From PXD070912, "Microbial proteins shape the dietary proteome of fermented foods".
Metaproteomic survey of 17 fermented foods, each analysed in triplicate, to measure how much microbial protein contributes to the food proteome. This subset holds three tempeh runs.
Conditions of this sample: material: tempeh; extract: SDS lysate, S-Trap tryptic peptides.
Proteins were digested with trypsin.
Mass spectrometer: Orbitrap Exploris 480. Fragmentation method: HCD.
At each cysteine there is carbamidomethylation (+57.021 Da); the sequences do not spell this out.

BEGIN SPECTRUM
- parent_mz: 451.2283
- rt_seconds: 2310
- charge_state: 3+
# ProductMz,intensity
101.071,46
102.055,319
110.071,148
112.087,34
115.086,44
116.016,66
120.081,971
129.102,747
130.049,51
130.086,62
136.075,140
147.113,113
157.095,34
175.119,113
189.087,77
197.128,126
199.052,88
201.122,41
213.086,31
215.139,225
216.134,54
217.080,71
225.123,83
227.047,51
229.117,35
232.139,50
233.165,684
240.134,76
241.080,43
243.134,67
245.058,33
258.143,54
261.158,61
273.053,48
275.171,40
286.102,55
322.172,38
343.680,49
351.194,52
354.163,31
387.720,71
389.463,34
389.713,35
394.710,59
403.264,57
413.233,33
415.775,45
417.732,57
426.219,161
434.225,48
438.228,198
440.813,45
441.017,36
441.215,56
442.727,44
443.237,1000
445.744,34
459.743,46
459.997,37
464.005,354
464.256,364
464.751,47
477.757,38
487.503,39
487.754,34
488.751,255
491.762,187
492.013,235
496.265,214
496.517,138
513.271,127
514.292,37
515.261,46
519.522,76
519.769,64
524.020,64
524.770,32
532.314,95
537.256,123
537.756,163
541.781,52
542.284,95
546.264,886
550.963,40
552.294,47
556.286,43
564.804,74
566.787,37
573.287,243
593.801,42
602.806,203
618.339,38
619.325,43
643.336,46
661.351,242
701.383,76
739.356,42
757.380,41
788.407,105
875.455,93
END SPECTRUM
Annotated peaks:
imm. H	110.071
imm. R-NH3	112.087
imm. F	120.081
y1	175.119
y2	232.139
a2	233.165
b2	261.158
y6++	351.194
y7++	394.710
y4	426.219
y8++	438.228
y9++	488.751
y10-H2O++	537.256
y10-NH3++	537.756
y10++	546.264
y5	573.287
y11-H2O++	593.801
y11++	602.806
y6	701.383
y7	788.407
y8	875.455
Likeliest peptide: FIDTSSKFGHGR, probability 99%
Modifications: none
Elemental formula: C60H90N18O18
Theoretical neutral mass: 1350.6680 Da
Error: -3.7 ppm
Intensity explained: 38%
Cleavages seen: 10 of 11
Neutral mass: 1350.663 Da
Order not fixed by the main ion series: G9-H10